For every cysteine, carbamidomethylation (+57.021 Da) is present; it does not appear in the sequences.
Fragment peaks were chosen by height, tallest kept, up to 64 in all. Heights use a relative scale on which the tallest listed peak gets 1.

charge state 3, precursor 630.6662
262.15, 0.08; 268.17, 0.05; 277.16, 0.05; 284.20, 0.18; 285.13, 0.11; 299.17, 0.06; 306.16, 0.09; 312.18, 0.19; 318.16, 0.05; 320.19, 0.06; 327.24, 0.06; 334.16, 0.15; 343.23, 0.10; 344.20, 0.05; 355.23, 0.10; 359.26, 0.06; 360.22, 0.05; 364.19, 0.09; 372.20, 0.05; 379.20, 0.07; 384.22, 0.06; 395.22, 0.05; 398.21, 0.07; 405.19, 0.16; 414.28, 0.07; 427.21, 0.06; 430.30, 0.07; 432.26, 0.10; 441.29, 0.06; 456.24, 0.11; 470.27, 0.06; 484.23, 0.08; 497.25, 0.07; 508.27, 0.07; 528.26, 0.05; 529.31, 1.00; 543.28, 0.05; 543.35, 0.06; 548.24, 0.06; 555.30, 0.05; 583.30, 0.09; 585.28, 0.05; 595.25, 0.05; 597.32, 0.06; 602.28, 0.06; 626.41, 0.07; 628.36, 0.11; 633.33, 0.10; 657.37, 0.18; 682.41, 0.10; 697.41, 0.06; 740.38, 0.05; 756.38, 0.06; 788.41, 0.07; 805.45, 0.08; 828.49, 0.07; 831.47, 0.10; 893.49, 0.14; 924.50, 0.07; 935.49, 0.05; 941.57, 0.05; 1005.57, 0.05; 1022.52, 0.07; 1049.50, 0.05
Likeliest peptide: LAVAGAFHTSFMQPAVSR (99%)
PTMs: none; Theoretical neutral mass: 1888.9618 Da; Matched intensity: 36%; Cleavages seen: 9 of 17; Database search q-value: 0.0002; From protein: Malonyl-CoA:ACP transacylase (MAT) domain-containing protein (LOC123448873, A0A8I6XCW4); Protein's organism: Hordeum vulgare; Stretches of unproven order: L1-V3, G5-T9, A15-V16, S17-R18
Fragment ions: 262.15 (y2), 432.26 (y4), 529.31 (y5), 657.37 (y6), 788.41 (y7), 935.49 (y8), 1022.52 (y9), 284.20 (b3), 355.23 (b4), 344.20 (y3-NH3), 320.19 (y6-H2O++), 756.38 (b15-H2O++), 327.24 (a4), 268.17 (internal-PAV)

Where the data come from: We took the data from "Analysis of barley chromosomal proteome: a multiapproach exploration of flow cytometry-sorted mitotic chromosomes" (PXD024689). The analysed material came from Hordeum vulgare. Sample details: strain: Morex. Enzyme: trypsin. The instrument was maXis.